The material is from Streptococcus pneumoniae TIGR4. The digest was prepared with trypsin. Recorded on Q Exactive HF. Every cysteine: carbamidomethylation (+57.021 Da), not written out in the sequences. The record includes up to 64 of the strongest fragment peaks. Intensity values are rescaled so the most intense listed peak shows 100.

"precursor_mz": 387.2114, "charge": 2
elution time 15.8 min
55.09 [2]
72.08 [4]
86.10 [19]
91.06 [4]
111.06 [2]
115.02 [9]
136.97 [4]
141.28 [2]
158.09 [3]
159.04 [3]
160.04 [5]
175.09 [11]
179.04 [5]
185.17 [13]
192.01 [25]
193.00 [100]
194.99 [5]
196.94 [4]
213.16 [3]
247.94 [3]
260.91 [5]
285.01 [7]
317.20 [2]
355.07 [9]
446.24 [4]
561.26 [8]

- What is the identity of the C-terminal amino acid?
  Arginine, symbol R.

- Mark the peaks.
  {"y3+ +AAR": 317.20, "y4+ +E": 446.24, "y5+ +D": 561.26, "b2+ +LV": 213.16, "y1-NH3+": 158.09, "a2+": 185.17, "imm(V)": 72.08, "imm(L/I)": 86.10}

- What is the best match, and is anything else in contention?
  LVDEAAR
Match confidence: highly likely

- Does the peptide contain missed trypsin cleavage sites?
  No.

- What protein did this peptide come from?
  Oligopeptide-binding protein AmiA (amiA, P18791), residues 551 to 557.

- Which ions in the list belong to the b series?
  b2.